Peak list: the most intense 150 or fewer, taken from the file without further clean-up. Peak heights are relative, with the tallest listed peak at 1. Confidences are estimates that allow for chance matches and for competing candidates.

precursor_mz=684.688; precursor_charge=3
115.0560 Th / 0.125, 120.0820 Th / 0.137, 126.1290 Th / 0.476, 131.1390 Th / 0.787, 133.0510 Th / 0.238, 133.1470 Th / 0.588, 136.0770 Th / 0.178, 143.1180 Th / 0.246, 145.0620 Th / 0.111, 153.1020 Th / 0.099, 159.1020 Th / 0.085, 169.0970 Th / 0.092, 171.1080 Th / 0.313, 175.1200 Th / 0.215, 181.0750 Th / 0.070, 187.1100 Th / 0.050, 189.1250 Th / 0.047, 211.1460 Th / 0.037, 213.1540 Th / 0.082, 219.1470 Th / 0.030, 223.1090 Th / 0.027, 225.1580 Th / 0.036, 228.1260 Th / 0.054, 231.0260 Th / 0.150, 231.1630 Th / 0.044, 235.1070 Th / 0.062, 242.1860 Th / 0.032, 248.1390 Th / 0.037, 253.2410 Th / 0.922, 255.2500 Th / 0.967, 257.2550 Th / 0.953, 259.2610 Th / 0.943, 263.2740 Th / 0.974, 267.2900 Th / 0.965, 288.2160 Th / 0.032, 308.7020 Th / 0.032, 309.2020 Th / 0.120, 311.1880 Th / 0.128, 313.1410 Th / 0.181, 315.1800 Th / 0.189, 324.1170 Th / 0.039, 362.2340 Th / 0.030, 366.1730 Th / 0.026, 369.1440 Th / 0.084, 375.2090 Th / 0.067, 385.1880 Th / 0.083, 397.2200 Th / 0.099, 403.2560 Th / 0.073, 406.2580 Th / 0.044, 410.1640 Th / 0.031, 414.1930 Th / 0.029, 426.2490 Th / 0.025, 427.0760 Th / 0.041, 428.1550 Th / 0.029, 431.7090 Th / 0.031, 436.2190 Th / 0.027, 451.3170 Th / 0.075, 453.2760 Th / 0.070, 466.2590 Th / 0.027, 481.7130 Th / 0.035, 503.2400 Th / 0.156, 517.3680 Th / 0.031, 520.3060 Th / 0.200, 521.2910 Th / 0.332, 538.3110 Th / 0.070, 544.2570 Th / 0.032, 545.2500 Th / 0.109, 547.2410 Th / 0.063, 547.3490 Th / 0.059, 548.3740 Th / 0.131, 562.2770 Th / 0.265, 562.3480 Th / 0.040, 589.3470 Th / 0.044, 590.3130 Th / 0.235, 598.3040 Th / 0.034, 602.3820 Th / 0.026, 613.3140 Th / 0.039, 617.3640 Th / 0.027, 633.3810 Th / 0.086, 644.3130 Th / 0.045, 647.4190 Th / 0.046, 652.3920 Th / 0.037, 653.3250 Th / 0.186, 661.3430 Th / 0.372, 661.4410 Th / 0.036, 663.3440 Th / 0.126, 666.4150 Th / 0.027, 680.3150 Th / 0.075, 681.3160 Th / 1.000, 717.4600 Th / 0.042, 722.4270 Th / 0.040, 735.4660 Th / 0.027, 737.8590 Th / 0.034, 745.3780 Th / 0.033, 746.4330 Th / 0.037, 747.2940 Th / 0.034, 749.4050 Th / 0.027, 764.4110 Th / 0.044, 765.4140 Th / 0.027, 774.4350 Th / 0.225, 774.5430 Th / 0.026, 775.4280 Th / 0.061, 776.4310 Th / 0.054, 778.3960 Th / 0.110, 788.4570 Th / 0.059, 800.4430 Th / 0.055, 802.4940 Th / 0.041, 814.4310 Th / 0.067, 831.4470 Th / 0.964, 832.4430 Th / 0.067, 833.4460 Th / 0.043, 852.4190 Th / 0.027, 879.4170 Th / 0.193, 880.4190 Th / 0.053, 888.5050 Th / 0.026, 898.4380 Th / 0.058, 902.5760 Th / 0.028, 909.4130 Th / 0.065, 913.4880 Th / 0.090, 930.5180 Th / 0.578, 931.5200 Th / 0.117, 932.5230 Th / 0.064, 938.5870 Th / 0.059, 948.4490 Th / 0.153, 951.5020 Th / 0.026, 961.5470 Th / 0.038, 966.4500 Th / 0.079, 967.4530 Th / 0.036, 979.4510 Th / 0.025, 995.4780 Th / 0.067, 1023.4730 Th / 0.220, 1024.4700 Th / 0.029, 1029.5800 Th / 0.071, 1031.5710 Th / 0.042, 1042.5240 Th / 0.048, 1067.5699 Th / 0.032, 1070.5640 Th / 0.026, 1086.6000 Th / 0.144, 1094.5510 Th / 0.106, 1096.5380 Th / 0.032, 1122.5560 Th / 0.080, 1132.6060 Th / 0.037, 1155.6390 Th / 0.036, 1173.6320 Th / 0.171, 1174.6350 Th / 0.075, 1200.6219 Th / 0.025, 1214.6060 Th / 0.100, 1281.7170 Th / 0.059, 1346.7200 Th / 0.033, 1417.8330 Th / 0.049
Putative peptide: [TMTpro]-TDC[Carbamidomethyl]PTSGVVGLVNC[Carbamidomethyl]LR (confident)
Cleavages seen: 12 of 15 | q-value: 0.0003 | Peptide ends: one end was not made by the enzyme | Order not fixed by the main ion series: P4-T5, N13-L15
Peak annotations:
175.1200  y1
562.2770  y4
661.3430  y5
774.4350  y6
831.4470  y7
930.5180  y8
1029.5800  y9
1086.6000  y10
1173.6320  y11
406.2580  b1
521.2910  b2
681.3160  b3
879.4170  b5
966.4500  b6
1023.4730  b7
1122.5560  b8
545.2500  y4-NH3
644.3130  y5-NH3
814.4310  y7-NH3
913.4880  y8-NH3
1155.6390  y11-H2O
948.4490  b6-H2O
653.3250  a3
995.4780  a7
1094.5510  a8
126.1290  tag reporter
131.1390  tag reporter
133.1470  tag reporter
832.4430  y7 isotope
833.4460  y7 2nd isotope
880.4190  b5 isotope
931.5200  y8 isotope
932.5230  y8 2nd isotope
967.4530  b6 isotope
1024.4700  b7 isotope
1174.6350  y11 isotope

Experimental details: Organism of origin: Cricetulus griseus. The sample: run type: fraction series; strain: CHO-K1 GS; material: cells; extract: tryptic peptides, high pH reversed-phase fraction; fraction: fraction 3. The proteins underwent trypsin digestion. Acquisition instrument: timsTOF Pro.